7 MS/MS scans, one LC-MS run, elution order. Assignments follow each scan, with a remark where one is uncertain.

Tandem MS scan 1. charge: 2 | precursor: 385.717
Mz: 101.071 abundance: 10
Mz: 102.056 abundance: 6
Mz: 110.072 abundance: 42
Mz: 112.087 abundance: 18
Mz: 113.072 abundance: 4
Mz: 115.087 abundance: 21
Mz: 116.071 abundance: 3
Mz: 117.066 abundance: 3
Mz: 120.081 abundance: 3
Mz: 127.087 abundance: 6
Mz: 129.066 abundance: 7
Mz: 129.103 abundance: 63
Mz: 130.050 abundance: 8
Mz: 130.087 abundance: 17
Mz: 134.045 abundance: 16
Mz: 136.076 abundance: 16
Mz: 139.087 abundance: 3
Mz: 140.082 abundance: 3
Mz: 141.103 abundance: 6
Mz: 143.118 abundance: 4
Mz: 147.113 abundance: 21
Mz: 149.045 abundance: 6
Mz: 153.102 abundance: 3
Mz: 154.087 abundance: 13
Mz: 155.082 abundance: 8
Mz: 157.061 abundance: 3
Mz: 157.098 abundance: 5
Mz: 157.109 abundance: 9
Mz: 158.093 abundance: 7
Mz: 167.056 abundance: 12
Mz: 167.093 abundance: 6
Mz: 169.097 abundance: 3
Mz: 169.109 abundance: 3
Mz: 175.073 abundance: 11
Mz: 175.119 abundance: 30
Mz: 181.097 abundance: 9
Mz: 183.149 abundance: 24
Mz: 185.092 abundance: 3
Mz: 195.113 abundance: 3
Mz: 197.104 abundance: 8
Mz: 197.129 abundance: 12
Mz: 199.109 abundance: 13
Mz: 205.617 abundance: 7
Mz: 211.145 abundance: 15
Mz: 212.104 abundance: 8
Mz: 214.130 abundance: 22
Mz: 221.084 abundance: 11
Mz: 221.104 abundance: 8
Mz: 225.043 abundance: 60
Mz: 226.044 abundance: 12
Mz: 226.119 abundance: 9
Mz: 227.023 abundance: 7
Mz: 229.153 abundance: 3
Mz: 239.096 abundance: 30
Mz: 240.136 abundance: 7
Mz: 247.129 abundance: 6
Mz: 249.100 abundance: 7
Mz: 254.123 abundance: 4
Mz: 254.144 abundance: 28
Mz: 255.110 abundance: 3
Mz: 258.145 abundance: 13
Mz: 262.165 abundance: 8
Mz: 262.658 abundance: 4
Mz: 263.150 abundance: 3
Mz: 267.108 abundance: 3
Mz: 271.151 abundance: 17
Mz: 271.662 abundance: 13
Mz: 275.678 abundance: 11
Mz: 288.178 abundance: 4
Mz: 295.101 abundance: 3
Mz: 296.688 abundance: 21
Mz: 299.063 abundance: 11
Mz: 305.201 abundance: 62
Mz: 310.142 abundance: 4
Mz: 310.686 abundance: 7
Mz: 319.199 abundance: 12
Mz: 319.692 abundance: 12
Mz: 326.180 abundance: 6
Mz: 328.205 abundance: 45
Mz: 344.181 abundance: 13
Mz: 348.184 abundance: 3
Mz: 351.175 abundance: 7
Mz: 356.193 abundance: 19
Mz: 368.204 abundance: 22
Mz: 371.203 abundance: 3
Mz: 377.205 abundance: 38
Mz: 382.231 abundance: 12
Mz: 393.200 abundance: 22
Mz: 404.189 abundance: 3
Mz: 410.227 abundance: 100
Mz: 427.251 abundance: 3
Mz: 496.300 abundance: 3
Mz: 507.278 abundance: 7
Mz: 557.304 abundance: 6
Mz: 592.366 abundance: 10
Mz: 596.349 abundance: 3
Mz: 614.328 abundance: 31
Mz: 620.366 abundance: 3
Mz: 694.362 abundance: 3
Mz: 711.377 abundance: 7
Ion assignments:
134.05 y1 +D
247.13 y2 +L
344.18 y3 +P
557.30 y5 +GR
614.33 y6 +G
214.13 b2 +RG
271.15 b3 +G
427.25 b4 +R
262.66 b5(2+) +P
319.20 b6(2+) +L
197.10 b2-NH3
254.12 b3-NH3
410.23 b4-NH3
205.62 b4-NH3(2+)
507.28 b5-NH3
254.14 b5-NH3(2+)
620.37 b6-NH3
310.69 b6-NH3(2+)
377.21 precursor-NH3(2+)
368.20 int GGRP
112.09 R-NH3 immonium
Leading candidate: RGGRPLD (98%)
Molecular formula: C31H55N13O10 | Cleavages seen: 6 of 6 | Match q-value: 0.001 | Observed mass: 769.419 Da

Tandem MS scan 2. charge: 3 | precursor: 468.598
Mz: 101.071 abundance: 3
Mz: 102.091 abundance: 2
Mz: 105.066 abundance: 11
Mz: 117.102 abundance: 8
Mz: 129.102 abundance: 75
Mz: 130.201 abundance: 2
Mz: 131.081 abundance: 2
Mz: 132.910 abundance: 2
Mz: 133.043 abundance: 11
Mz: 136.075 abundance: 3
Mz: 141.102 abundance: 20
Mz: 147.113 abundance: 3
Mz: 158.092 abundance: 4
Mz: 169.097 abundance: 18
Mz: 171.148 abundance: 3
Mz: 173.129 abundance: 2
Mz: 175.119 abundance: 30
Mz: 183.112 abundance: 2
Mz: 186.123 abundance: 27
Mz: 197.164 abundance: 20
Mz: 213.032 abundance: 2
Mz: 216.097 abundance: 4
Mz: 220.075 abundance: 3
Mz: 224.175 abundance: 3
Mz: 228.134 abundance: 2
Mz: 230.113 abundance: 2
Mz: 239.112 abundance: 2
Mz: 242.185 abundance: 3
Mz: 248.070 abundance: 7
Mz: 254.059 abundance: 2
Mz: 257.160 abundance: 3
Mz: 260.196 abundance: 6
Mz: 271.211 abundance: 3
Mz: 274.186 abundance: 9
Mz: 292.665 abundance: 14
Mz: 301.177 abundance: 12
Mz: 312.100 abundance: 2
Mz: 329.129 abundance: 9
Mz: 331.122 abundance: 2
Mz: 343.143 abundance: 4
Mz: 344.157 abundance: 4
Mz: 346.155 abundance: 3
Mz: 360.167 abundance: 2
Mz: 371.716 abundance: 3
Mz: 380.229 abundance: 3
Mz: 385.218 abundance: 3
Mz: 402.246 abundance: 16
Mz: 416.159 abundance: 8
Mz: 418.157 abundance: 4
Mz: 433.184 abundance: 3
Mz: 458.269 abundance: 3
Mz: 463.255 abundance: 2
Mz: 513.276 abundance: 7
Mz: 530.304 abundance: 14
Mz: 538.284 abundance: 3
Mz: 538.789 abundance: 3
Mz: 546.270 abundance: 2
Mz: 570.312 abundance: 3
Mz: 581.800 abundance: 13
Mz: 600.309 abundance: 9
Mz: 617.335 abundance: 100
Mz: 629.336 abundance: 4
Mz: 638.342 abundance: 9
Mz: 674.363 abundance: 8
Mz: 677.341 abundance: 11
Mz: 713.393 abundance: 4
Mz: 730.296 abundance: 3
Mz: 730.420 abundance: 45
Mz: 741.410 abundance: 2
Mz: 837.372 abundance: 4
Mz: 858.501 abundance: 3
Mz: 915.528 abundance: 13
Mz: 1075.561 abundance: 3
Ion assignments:
175.12 y1 +R
274.19 y2 +V
402.25 y3 +Q
530.30 y4 +Q
617.34 y5 +S
730.42 y6 +I
915.53 y7 +K(cam)
458.27 y7(2+)
1075.56 y8 +C(cam)
538.28 y8(2+)
581.80 y9(2+) +S
638.34 y10(2+) +L
242.19 b2 +KL
674.36 b5 +SC(cam)K(cam)
158.09 y1-NH3
257.16 y2-NH3
385.22 y3-NH3
513.28 y4-NH3
600.31 y5-NH3
713.39 y6-NH3
629.34 y10-H2O(2+)
224.18 b2-H2O
216.10 int SQ
220.08 int SC(cam)-CO
228.13 int QV
248.07 int SC(cam)
344.16 int SQQ
346.16 int C(cam)K(cam)
433.18 int SC(cam)K(cam)
546.27 int LSC(cam)K(cam)
101.07 Q immonium
133.04 C(cam) immonium
538.79 y8(2+) 13C
Leading candidate: KLSC(cam)K(cam)ISQQVR (75%)
Observed mass: 1402.772 Da

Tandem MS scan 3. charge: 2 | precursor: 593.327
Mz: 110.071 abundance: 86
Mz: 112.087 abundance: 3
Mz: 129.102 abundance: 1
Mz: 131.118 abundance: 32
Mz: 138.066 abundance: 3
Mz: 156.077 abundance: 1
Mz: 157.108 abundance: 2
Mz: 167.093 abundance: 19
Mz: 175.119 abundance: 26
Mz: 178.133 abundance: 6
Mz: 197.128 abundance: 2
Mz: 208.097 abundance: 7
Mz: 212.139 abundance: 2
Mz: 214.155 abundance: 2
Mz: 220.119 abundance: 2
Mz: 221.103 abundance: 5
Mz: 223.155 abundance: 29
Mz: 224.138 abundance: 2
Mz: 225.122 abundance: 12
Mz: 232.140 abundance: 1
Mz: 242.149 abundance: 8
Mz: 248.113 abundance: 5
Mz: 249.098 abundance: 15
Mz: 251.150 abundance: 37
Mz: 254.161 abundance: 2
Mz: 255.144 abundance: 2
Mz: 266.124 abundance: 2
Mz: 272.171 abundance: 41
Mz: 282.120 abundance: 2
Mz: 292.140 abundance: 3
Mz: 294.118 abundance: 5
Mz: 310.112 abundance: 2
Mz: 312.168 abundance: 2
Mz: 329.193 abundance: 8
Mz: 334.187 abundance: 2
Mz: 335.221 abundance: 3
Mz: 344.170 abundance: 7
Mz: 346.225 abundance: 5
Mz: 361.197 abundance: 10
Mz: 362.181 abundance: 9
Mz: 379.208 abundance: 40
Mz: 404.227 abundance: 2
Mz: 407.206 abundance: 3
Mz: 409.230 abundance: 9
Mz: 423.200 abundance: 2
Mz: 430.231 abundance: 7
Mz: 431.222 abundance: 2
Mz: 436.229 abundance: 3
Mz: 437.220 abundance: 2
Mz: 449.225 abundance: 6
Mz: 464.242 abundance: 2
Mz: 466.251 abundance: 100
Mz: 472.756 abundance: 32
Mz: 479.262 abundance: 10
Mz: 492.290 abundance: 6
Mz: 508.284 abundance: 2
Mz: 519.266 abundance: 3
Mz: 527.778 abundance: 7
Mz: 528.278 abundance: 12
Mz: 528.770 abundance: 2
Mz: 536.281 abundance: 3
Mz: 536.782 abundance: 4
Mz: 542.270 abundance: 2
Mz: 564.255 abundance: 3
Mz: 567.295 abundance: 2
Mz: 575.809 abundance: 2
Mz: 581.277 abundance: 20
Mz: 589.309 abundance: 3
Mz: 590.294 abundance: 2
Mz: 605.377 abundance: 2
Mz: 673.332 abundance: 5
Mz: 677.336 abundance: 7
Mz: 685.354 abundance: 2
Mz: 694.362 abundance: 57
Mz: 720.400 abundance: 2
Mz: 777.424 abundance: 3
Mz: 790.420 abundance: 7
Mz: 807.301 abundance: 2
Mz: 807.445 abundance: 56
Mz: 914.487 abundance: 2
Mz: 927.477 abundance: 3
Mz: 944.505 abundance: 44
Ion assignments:
175.12 y1 +R
272.17 y2 +P
466.25 y3 +H(cam)
581.28 y4 +D
694.36 y5 +L
807.45 y6 +L
404.23 y6(2+)
944.51 y7 +H
472.76 y7(2+)
536.78 y8(2+) +Q
242.15 b2 +LQ
379.21 b3 +H
492.29 b4 +L
605.38 b5 +L
720.40 b6 +D
914.49 b7 +H(cam)
157.11 y1-H2O
254.16 y2-H2O
255.14 y2-NH3
449.23 y3-NH3
564.26 y4-NH3
677.34 y5-NH3
790.42 y6-NH3
927.48 y7-NH3
464.24 y7-NH3(2+)
527.78 y8-H2O(2+)
224.14 b2-H2O
225.12 b2-NH3
361.20 b3-H2O
362.18 b3-NH3
214.16 a2
223.16 int HL-CO
251.15 int HL
266.12 int QH
282.12 int DH(cam)-CO
292.14 int H(cam)P
310.11 int DH(cam)
423.20 int LDH(cam)
479.26 int HLLD
536.28 int LLDH(cam)
110.07 H immonium
112.09 R-NH3 immonium
Leading candidate: LQHLLDH(cam)PR (70%)
Observed mass: 1184.639 Da

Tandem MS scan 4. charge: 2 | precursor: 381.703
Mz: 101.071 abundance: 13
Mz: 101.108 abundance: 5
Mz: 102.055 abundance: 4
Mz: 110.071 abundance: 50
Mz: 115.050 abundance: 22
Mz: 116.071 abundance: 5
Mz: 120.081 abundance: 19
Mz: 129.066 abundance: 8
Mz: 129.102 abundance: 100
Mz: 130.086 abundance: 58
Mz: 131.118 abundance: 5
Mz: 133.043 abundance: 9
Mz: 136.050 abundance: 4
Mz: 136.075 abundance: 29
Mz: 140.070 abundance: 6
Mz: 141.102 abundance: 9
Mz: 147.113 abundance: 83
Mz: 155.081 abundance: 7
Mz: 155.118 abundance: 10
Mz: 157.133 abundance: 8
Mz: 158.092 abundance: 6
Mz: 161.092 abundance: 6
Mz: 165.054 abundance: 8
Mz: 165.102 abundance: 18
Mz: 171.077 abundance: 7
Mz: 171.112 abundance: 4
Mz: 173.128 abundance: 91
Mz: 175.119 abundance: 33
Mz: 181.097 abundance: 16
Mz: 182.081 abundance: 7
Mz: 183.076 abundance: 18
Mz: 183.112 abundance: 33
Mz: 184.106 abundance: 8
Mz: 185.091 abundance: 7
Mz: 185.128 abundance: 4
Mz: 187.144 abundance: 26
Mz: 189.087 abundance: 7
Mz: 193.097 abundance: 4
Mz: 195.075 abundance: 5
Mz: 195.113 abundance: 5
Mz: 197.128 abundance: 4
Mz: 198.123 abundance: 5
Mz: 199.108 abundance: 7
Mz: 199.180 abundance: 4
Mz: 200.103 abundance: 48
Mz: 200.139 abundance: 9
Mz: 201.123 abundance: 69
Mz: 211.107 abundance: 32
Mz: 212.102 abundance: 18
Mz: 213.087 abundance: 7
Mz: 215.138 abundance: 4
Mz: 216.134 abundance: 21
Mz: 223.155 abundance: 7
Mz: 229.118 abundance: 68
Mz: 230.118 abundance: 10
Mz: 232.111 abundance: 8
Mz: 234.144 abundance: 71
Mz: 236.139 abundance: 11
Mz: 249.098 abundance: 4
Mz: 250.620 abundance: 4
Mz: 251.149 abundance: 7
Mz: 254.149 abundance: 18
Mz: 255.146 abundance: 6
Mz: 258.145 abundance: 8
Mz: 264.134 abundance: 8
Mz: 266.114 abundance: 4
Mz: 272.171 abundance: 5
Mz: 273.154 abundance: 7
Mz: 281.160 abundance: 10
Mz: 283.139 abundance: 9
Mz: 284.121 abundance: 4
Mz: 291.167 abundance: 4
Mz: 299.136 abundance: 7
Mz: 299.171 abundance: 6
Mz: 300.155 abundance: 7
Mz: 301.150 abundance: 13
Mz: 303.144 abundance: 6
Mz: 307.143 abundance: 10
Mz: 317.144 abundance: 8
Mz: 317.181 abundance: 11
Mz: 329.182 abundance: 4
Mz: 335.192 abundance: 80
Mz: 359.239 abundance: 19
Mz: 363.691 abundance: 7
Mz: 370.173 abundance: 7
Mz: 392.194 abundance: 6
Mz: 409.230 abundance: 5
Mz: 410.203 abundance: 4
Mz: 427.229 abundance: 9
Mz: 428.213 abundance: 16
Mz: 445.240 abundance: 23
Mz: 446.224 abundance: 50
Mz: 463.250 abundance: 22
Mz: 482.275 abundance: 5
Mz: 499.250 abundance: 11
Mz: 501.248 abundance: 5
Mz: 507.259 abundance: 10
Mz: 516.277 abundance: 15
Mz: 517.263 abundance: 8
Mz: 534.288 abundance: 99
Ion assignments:
147.11 y1 +K
234.14 y2 +S
335.19 y3 +T
463.25 y4 +Q
534.29 y5 +A
229.12 b2 +(fo)-SL
300.16 b3 +A
428.21 b4 +Q
129.10 y1-H2O
130.09 y1-NH3
216.13 y2-H2O
317.18 y3-H2O
445.24 y4-H2O
446.22 y4-NH3
516.28 y5-H2O
517.26 y5-NH3
211.11 b2-H2O
410.20 b4-H2O
201.12 a2
157.13 int LA-CO
161.09 int TS-CO
171.08 int TS-H2O
185.13 int LA
189.09 int TS
200.10 int AQ
283.14 int AQT-H2O
299.14 int QTS-H2O
301.15 int AQT
317.14 int QTS
101.07 Q immonium
101.11 K immonium
Leading candidate: (fo)-SLAQTSK (75%); S(fo)LAQTSK (10%)
Observed mass: 761.391 Da

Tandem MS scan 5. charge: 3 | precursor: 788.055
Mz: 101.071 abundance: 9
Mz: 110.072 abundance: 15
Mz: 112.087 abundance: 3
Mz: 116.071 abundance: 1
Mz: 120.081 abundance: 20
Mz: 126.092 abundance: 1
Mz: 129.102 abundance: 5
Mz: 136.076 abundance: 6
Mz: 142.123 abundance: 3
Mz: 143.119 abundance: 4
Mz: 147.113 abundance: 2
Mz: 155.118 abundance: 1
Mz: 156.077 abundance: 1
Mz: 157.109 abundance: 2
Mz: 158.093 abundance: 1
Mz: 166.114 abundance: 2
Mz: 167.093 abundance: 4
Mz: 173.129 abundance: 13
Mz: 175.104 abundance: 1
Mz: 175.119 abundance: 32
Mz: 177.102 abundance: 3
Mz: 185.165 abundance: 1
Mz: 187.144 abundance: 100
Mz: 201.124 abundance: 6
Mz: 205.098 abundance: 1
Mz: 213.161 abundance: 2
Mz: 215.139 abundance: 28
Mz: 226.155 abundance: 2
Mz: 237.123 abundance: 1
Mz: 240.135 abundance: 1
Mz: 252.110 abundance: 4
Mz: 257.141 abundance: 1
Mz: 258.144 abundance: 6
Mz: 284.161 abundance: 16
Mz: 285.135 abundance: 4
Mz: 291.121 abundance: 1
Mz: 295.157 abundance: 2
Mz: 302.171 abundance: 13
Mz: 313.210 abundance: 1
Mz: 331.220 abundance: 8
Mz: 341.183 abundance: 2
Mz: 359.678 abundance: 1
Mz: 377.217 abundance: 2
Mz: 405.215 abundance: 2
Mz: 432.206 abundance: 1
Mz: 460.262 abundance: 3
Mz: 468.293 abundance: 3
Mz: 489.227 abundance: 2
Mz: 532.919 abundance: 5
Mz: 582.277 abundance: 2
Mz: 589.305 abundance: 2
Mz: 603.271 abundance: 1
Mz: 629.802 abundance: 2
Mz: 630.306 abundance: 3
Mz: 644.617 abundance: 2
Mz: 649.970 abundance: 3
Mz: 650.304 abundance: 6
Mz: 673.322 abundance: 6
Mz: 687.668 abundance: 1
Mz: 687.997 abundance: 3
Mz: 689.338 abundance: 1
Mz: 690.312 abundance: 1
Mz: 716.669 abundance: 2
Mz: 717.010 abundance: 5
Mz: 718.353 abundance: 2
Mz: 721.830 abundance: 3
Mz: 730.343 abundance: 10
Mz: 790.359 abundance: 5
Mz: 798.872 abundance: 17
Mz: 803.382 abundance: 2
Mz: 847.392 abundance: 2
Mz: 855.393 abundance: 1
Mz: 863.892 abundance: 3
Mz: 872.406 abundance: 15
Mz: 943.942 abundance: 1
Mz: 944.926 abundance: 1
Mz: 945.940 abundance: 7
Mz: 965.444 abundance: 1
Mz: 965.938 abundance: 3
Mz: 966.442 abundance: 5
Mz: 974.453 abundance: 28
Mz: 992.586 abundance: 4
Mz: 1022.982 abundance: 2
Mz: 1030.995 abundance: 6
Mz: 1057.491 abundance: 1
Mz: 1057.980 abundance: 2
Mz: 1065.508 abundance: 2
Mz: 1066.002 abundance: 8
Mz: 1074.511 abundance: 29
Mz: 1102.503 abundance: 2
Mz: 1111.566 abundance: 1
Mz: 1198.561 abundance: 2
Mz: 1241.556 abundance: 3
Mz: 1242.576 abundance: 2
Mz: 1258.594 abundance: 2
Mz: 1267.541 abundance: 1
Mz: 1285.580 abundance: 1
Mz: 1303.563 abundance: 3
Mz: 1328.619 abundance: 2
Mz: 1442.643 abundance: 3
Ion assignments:
175.12 y1 +R
331.22 y2 +R
166.11 y2(2+)
460.26 y3 +E
589.31 y4 +E
295.16 y4(2+)
718.35 y5 +E
359.68 y5(2+)
847.39 y6 +E
1258.59 y9 +PK(cam)E
629.80 y9(2+)
673.32 y10(2+) +S
730.34 y11(2+) +N
798.87 y12(2+) +H
872.41 y13(2+) +F
945.94 y14(2+) +F
974.45 y15(2+) +G
1031.00 y16(2+) +L
687.67 y16(3+)
1074.51 y17(2+) +S
215.14 b2 +TL
302.17 b3 +S
157.11 y1-H2O
158.09 y1-NH3
313.21 y2-H2O
1328.62 y10-NH3
1442.64 y11-NH3
721.83 y11-NH3(2+)
790.36 y12-NH3(2+)
863.89 y13-NH3(2+)
965.44 y15-H2O(2+)
965.94 y15-NH3(2+)
1065.51 y17-H2O(2+)
1066.00 y17-NH3(2+)
284.16 b3-H2O
187.14 a2
173.13 int LS-CO
177.10 int GF-CO
201.12 int LS
205.10 int GF
240.14 int SLG-H2O
252.11 int HN
257.14 int FH-CO
258.14 int SLG
285.14 int FH
405.22 int SLGF
432.21 int FFH
489.23 int GFFH
110.07 H immonium
112.09 R-NH3 immonium
120.08 F immonium
630.31 y9(2+) 13C
966.44 y15-NH3(2+) 13C
Leading candidate: TLSLGFFHNSPK(cam)EEEEERR (50%); TLSLGFFHNSPKE(cam)EEEERR (20%)
Observed mass: 2361.143 Da

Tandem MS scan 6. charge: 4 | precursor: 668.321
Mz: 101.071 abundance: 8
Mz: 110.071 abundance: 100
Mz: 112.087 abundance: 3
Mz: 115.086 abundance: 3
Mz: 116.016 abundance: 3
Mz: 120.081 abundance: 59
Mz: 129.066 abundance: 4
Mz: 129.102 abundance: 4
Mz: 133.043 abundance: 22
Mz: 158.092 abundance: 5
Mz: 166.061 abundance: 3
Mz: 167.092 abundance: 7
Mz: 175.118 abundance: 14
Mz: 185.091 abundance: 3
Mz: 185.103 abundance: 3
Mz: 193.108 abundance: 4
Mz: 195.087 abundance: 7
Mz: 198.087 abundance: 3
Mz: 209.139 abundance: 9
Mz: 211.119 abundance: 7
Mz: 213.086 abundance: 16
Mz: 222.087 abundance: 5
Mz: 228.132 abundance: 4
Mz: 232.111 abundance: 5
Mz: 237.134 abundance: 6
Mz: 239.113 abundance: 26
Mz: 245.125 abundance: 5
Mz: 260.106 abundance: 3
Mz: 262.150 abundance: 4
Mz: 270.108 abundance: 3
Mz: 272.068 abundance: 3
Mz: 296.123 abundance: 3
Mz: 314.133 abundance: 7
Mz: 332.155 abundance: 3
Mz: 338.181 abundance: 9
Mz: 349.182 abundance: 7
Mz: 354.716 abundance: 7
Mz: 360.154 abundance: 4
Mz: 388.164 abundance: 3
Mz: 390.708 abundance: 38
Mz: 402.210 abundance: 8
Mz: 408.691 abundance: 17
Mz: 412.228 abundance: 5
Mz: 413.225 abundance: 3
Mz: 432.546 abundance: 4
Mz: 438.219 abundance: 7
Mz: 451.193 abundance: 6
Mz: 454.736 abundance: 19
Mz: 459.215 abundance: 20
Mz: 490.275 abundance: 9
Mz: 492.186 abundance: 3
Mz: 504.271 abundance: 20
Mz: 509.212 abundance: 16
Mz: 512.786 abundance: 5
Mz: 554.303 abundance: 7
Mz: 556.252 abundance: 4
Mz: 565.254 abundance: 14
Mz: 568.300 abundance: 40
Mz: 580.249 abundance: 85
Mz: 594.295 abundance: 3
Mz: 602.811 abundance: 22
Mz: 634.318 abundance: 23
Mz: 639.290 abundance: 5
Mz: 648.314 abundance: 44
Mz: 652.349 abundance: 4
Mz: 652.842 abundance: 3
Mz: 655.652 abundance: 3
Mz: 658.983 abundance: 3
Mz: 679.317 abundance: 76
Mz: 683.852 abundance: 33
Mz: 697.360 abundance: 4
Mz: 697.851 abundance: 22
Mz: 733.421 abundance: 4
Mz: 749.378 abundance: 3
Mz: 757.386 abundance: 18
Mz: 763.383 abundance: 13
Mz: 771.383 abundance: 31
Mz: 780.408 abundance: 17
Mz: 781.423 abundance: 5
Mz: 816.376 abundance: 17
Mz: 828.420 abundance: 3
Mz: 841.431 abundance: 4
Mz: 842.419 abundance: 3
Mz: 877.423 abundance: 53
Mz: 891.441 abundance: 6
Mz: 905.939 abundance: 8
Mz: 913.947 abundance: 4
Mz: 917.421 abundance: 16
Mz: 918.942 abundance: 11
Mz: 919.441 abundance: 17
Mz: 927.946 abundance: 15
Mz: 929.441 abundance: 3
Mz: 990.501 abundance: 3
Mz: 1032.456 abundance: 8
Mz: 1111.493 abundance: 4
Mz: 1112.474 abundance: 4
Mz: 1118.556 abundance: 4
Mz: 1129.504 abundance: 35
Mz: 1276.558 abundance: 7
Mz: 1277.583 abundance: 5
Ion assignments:
175.12 y1 +R
262.15 y2 +S
349.18 y3 +S
509.21 y4 +C(cam)
580.25 y5 +A
679.32 y6 +V
816.38 y7 +H
408.69 y7(2+)
917.42 y8 +T
459.22 y8(2+)
1032.46 y9 +D
1129.50 y10 +P
565.25 y10(2+)
185.10 b1 +(fo)-R
780.41 b7
390.71 b7(2+)
454.74 b8(2+) +Q
504.27 b9(2+) +V
568.30 b10(2+) +Q
648.31 b11(2+) +C(cam)
432.55 b11(3+)
697.85 b12(2+) +V
771.38 b13(2+) +F
877.42 b15(2+) +PD
927.95 b16(2+) +T
158.09 y1-NH3
245.13 y2-NH3
332.16 y3-NH3
492.19 y4-NH3
1111.49 y10-H2O
1112.47 y10-NH3
556.25 y10-H2O(2+)
438.22 b4-NH3
763.38 b7-NH3
891.44 b8-NH3
990.50 b9-NH3
918.94 b16-H2O(2+)
919.44 b16-NH3(2+)
185.09 int PD-CO
209.14 int HV-CO
211.12 int TH-CO
213.09 int PD
228.13 int QV
232.11 int C(cam)V-CO
237.13 int HV
239.11 int TH
260.11 int C(cam)V
296.12 int PDT-H2O
314.13 int PDT
338.18 int THV
360.15 int FPD
388.16 int VQC(cam)
451.19 int PDTH
101.07 Q immonium
110.07 H immonium
112.09 R-NH3 immonium
120.08 F immonium
133.04 C(cam) immonium
Leading candidate: (fo)-RGGRPLDQVQC(cam)VFPDTHVAC(cam)SSR (75%)
Observed mass: 2669.255 Da

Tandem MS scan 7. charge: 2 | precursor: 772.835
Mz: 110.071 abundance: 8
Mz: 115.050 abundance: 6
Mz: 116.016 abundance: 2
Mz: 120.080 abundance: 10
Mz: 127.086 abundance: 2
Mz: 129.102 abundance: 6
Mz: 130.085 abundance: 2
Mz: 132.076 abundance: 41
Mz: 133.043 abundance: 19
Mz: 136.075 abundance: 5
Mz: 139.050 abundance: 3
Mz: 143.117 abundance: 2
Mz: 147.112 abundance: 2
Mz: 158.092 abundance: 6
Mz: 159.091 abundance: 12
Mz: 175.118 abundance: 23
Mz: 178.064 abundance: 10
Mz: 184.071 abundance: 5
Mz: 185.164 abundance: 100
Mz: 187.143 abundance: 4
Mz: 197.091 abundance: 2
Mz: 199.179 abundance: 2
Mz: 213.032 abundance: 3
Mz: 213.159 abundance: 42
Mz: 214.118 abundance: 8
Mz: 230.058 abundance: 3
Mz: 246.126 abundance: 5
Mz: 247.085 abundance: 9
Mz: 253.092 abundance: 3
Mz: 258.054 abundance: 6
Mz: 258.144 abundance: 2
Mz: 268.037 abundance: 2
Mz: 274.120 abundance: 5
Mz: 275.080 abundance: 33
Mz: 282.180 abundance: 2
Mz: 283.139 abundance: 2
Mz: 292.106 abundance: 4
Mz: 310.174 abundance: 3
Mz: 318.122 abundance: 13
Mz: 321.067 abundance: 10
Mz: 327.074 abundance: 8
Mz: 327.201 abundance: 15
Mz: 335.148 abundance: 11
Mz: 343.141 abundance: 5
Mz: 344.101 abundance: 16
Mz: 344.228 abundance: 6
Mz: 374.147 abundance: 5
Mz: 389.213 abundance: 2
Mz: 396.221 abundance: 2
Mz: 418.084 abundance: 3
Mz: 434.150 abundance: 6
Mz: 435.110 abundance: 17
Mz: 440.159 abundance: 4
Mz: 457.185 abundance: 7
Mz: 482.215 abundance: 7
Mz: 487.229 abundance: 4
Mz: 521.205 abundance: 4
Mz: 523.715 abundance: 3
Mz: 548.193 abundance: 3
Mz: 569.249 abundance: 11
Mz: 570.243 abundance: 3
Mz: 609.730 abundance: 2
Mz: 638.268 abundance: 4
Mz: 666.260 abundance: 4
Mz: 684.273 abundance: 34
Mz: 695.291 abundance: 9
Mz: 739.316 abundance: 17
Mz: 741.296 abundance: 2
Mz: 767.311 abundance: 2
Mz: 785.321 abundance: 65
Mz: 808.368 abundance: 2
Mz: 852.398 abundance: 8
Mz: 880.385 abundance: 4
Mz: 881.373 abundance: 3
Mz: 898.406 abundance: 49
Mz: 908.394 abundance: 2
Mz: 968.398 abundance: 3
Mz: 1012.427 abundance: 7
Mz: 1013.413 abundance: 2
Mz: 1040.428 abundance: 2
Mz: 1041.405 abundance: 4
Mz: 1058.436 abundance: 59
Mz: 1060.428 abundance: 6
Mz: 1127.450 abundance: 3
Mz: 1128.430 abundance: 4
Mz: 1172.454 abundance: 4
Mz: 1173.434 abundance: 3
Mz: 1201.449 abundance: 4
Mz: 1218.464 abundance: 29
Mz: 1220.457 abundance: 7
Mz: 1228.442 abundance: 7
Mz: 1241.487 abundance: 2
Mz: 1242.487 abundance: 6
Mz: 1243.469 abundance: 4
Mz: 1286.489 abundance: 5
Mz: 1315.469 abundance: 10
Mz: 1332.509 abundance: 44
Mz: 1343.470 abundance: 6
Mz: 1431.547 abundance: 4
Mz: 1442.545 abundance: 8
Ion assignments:
175.12 y1 +R
335.15 y2 +C(cam)
482.22 y3 +F
569.25 y4 +S
684.27 y5 +S(fo)
785.32 y6 +T
898.41 y7 +L
1058.44 y8 +C(cam)
1218.46 y9 +C(cam)
609.73 y9(2+)
1332.51 y10 +N
213.16 b2 +LV
327.20 b3 +N
487.23 b4 +C(cam)
158.09 y1-NH3
318.12 y2-NH3
666.26 y5-H2O
767.31 y6-H2O
881.37 y7-NH3
1040.43 y8-H2O
1041.41 y8-NH3
521.21 y8-NH3(2+)
1315.47 y10-NH3
310.17 b3-NH3
185.16 a2
214.12 int VN
246.13 int C(cam)L-CO
247.09 int NC(cam)-CO
274.12 int C(cam)L
275.08 int NC(cam)
321.07 int C(cam)C(cam)
374.15 int VNC(cam)
434.15 int C(cam)C(cam)L
435.11 int NC(cam)C(cam)
548.19 int NC(cam)C(cam)L
120.08 F immonium
133.04 C(cam) immonium
Leading candidate: LVNC(cam)C(cam)LTS(fo)SFC(cam)R (85%)
Molecular formula: C62H101N19O21S3 | Cleavages seen: 10 of 11 | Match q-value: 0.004 | Observed mass: 1543.655 Da

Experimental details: The material is from Mus musculus. The digest was prepared with trypsin. Instrument: Q Exactive HF; fragmentation: HCD.